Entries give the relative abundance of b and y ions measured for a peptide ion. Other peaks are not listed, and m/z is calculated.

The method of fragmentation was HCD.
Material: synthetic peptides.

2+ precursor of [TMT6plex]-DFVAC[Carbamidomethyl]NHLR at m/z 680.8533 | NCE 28
- 175.119 = 91 <y1>
- 288.203 = 19 <y2>
- 345.197 = 100 <b1>
- 425.262 = 23 <y3>
- 492.266 = 41 <b2>
- 537.255 = 49 <b7²⁺>
- 539.305 = 13 <y4>
- 591.334 = 37 <b3>
- 593.797 = 18 <b8²⁺>
- 662.371 = 21 <b4>
- 699.336 = 27 <y5>
- 770.373 = 46 <y6>
- 869.441 = 32 <y7>
- 936.445 = 25 <b6>
- 1016.509 = 76 <y8>
- 1073.504 = 41 <b7>
- 1186.588 = 45 <b8>

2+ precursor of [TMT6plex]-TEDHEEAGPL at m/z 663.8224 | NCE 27
- 229.155 = 93 <y2>
- 286.176 = 35 <y3>
- 357.213 = 11 <y4>
- 421.198 = 16 <b5²⁺>
- 460.260 = 2 <b2>
- 485.719 = 56 <b6²⁺>
- 521.238 = 87 <b7²⁺>
- 549.749 = 100 <b8²⁺>
- 575.287 = 10 <b3>
- 598.275 = 39 <b9²⁺>
- 712.346 = 12 <b4>
- 752.357 = 2 <y7>
- 841.389 = 16 <b5>
- 970.432 = 23 <b6>
- 1041.469 = 27 <b7>
- 1098.490 = 50 <b8>

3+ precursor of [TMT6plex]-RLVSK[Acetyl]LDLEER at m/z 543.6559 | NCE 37
- 175.119 = 30 <y1>
- 193.639 = 6 <b1²⁺>
- 299.716 = 2 <b3²⁺>
- 304.162 = 43 <y2>
- 386.271 = 2 <b1>
- 428.284 = 13 <b5²⁺>
- 433.204 = 6 <y3>
- 484.826 = 7 <b6²⁺>
- 499.355 = 3 <b2>
- 542.340 = 100 <b7²⁺>
- 546.288 = 29 <y4>
- 598.882 = 15 <b8²⁺>
- 661.315 = 24 <y5>
- 663.403 = 32 <b9²⁺>
- 685.456 = 12 <b4>
- 727.924 = 9 <b10²⁺>
- 774.399 = 14 <y6>
- 855.561 = 3 <b5>
- 944.505 = 2 <y7>
- 1031.537 = 4 <y8>
- 1083.672 = 4 <b7>

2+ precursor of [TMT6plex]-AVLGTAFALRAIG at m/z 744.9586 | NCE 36
- 189.123 = 5 <y2>
- 301.207 = 100 <b1>
- 400.276 = 89 <b2>
- 513.360 = 45 <b3>
- 570.381 = 23 <b4>
- 600.383 = 12 <y6>
- 615.382 = 54 <b10²⁺>
- 650.901 = 32 <b11²⁺>
- 671.429 = 25 <b5>
- 707.443 = 22 <b12²⁺>
- 742.466 = 60 <b6>
- 747.451 = 9 <y7>
- 818.488 = 15 <y8>
- 889.534 = 31 <b7>
- 919.536 = 10 <y9>
- 960.572 = 42 <b8>
- 976.557 = 65 <y10>
- 1073.656 = 13 <b9>
- 1089.641 = 77 <y11>
- 1188.710 = 46 <y12>

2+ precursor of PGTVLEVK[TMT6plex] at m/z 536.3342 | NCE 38
- 155.081 = 44 <b2>
- 256.129 = 74 <b3>
- 355.198 = 30 <b4>
- 376.276 = 100 <y1>
- 468.282 = 7 <b5>
- 475.344 = 80 <y2>
- 604.387 = 92 <y3>
- 717.471 = 94 <y4>
- 816.539 = 17 <y5>
- 974.608 = 12 <y7>

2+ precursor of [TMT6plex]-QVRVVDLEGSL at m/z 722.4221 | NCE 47
- 132.102 = 31 <y1>
- 219.134 = 19 <y2>
- 358.229 = 56 <b1>
- 406.271 = 8 <b5²⁺>
- 457.297 = 29 <b2>
- 463.785 = 100 <b6²⁺>
- 520.327 = 5 <b7²⁺>
- 584.848 = 5 <b8²⁺>
- 613.398 = 7 <b3>
- 712.467 = 2 <b4>
- 926.562 = 22 <b6>
- 1039.646 = 1 <b7>
- 1086.615 = 1 <y10>
- 1168.689 = 1 <b8>

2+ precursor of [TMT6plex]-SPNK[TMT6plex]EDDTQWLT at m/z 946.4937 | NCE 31
- 233.150 = 2 <y2>
- 317.202 = 18 <b1>
- 419.229 = 1 <y3>
- 528.298 = 1 <b3>
- 565.316 = 35 <b6²⁺>
- 622.830 = 52 <b7²⁺>
- 673.354 = 12 <b8²⁺>
- 737.383 = 100 <b9²⁺>
- 830.423 = 79 <b10²⁺>
- 885.556 = 1 <b4>
- 886.965 = 57 <b11²⁺>
- 1014.598 = 1 <b5>
- 1129.625 = 2 <b6>
- 1244.652 = 3 <b7>
- 1345.700 = 1 <b8>
- 1473.759 = 3 <b9>
- 1575.785 = 2 <y11>

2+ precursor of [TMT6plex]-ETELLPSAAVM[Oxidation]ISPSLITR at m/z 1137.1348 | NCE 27
- 175.119 = 3 <y1>
- 276.167 = 2 <y2>
- 359.213 = 9 <b1>
- 389.251 = 2 <y3>
- 460.260 = 3 <b2>
- 589.303 = 15 <b3>
- 686.420 = 6 <y6>
- 702.387 = 32 <b4>
- 729.903 = 2 <y14²⁺>
- 773.452 = 9 <y7>
- 815.471 = 100 <b5>
- 886.536 = 3 <y8>
- 912.524 = 3 <b6>
- 999.556 = 2 <b7>
- 1033.571 = 3 <y9>
- 1070.593 = 4 <b8>
- 1132.639 = 3 <y10>
- 1141.630 = 4 <b9>
- 1203.677 = 4 <y11>
- 1240.699 = 4 <b10>
- 1274.714 = 2 <y12>
- 1361.746 = 1 <y13>
- 1458.798 = 32 <y14>
- 1500.818 = 1 <b12>
- 1571.883 = 5 <y15>
- 1587.850 = 1 <b13>
- 1684.967 = 2 <y16>

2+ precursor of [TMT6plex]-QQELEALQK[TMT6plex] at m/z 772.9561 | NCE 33
- 358.229 = 82 <b1>
- 376.276 = 82 <y1>
- 486.287 = 41 <b2>
- 504.334 = 75 <y2>
- 615.330 = 78 <b3>
- 617.418 = 47 <y3>
- 688.456 = 82 <y4>
- 728.414 = 52 <b4>
- 817.498 = 60 <y5>
- 857.457 = 100 <b5>
- 928.494 = 81 <b6>
- 930.582 = 58 <y6>
- 1041.578 = 71 <b7>
- 1059.625 = 36 <y7>
- 1169.636 = 45 <b8>
- 1187.683 = 68 <y8>

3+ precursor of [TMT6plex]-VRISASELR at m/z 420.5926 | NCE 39
- 175.119 = 68 <y1>
- 243.174 = 31 <b2²⁺>
- 288.203 = 100 <y2>
- 299.716 = 2 <b3²⁺>
- 329.239 = 22 <b1>
- 343.232 = 6 <b4²⁺>
- 378.750 = 7 <b5²⁺>
- 417.246 = 10 <y3>
- 422.266 = 33 <b6²⁺>
- 466.270 = 4 <y8²⁺>
- 485.340 = 2 <b2>
- 486.787 = 72 <b7²⁺>
- 504.278 = 35 <y4>
- 543.329 = 11 <b8²⁺>
- 575.315 = 23 <y5>
- 662.347 = 31 <y6>
- 756.493 = 1 <b5>
- 775.431 = 10 <y7>
- 843.525 = 3 <b6>
- 972.568 = 3 <b7>